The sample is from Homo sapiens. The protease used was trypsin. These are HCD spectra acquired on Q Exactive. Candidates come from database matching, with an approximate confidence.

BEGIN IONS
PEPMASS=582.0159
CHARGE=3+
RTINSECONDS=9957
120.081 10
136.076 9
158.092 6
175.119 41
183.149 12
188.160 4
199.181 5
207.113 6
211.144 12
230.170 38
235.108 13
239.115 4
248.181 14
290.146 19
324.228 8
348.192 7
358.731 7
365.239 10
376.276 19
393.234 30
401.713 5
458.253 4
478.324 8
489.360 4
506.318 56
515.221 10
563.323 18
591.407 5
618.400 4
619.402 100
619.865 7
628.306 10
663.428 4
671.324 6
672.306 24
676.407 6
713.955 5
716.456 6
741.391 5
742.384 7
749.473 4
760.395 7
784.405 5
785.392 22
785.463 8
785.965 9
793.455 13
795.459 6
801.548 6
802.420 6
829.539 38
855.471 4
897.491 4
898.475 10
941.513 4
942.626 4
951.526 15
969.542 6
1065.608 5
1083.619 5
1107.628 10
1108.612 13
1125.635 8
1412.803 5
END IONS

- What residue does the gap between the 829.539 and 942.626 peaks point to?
  That is a gap of 113.087, so it matches leucine or isoleucine (L/I) (residue mass 113.084).

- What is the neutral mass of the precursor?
  Using (m/z − 1.00728) × 3, the mass is 1743.026 Da.

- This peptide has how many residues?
  13 residues long.

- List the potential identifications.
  {"(+229.16)-YLLPLILGGREDR": "99%"}

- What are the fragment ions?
  immonium Y = 136.076; y1-NH3 = 158.092; y1 = 175.119; int LP-CO = 183.149; int LP = 211.144; whole tag = 230.170; y2 = 290.146; int LLP = 324.228; a1 = 365.239; b1 = 393.234; y7++ = 401.713; y8++ = 458.253; a2 = 478.324; b2 = 506.318; y10++ = 563.323; a3 = 591.407; b3 = 619.402; y11++ = 619.865; b10++ = 663.428; y6-H2O = 671.324; y6-NH3 = 672.306; y12++ = 676.407; b4 = 716.456; y7-H2O = 784.405; y7-NH3 = 785.392; b12++ = 785.463; b12++ iso1 = 785.965; a5 = 801.548; y7 = 802.420; b5 = 829.539; y8-H2O = 897.491; y8-NH3 = 898.475; b6 = 942.626; y10-H2O = 1107.628; y10-NH3 = 1108.612; y10 = 1125.635